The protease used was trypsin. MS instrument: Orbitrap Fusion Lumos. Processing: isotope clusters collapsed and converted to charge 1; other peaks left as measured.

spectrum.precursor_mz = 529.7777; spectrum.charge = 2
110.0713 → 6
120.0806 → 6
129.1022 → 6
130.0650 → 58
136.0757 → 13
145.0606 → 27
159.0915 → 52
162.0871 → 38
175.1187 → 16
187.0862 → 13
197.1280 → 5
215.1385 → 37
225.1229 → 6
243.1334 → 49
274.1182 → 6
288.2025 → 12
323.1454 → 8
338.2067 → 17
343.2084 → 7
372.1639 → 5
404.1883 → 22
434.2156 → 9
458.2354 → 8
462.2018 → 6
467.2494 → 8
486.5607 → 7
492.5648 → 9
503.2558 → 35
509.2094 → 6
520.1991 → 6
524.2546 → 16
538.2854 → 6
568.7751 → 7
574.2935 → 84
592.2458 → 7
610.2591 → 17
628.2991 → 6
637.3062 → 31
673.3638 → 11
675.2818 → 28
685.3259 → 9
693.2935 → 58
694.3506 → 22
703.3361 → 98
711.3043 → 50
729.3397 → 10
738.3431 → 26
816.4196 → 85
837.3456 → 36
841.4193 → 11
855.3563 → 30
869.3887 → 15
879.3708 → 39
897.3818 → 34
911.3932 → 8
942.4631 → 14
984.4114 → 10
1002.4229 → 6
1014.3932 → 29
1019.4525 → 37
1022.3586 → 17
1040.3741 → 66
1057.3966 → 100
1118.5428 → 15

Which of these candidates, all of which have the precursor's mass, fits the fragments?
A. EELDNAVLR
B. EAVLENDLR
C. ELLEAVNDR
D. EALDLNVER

C.

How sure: 0.99
Peak labels: 175.1187 (y1); 404.1883 (y3); 503.2558 (y4); 574.2935 (y5); 703.3361 (y6); 816.4196 (y7); 243.1334 (b2); 685.3259 (y6-H2O); 225.1229 (b2-H2O); 338.2067 (b3-H2O); 467.2494 (b4-H2O); 538.2854 (b5-H2O); 215.1385 (a2)